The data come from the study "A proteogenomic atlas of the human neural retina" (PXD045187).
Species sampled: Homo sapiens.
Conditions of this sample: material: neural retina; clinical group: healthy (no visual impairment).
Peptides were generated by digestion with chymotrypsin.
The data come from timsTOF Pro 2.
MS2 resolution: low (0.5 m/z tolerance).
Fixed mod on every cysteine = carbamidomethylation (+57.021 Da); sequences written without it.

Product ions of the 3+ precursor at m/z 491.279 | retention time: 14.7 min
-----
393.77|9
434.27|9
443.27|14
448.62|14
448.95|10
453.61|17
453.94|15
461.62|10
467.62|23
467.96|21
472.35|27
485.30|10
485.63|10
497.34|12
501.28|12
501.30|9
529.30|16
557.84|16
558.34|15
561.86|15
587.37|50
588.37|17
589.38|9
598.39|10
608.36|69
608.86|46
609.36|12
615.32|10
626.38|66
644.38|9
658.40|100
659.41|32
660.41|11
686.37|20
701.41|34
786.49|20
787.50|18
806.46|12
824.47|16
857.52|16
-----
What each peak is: 472.35 [y4+], 587.37 [y5+ +D], 658.40 [y6+ +A], 786.49 [y7+ +K], 393.77 [y7++], 857.52 [y8+ +A], 608.36 [y11++ +TEQ], 615.32 [b6+], 686.37 [b7+ +A], 443.27 [b9++ +KA], 485.63 [precursor-H2O+++], 588.37 [y5+ isotope], 659.41 [y6+ isotope]
Best match: AGKTEQAKADLARL
Probability correct: 99%
Formula: C62H110N20O21
Share of listed intensity explained: 46%
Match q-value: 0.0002
Protein match: 28 kDa heat- and acid-stable phosphoprotein (PDAP1, Q13442)
Protein positions: 130-143
Taxon: Homo sapiens
Observed mass: 1470.815 Da
Order taken from the database: A1-K3, T4-Q6, L11-L14